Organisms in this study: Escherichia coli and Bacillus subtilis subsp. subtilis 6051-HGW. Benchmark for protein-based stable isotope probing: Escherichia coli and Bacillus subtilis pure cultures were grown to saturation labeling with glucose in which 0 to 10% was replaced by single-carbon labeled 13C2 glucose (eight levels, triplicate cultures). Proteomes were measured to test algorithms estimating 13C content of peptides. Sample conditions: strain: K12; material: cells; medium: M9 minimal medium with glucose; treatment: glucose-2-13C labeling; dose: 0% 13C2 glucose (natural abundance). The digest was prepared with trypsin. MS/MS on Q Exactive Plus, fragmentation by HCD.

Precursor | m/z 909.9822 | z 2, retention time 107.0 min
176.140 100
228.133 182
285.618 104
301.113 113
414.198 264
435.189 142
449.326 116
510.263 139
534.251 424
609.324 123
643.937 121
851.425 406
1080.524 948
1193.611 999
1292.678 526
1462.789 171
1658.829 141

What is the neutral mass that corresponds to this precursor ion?
1817.950 Da, where the mass equals 2 times (m/z − 1.00728).

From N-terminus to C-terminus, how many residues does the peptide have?
A total of 17 residues.

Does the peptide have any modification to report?
No.

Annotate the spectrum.
534.251 -> y5; 851.425 -> y8 +GFI; 1080.524 -> y10 +TQ; 1193.611 -> y11 +I; 1292.678 -> y12 +V; 1462.789 -> y14 +GL; 228.133 -> b2 +LN; 414.198 -> b4 +EG; 609.324 -> b6-NH3; 301.113 -> int NEG

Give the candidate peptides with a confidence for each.
LNEGLVITQGFIGSENK
Estimated confidence: high, 99%
Other contenders: none found

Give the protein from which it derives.
Lysine-sensitive aspartokinase 3 (lysC, P08660, Escherichia coli), residues 174 to 190.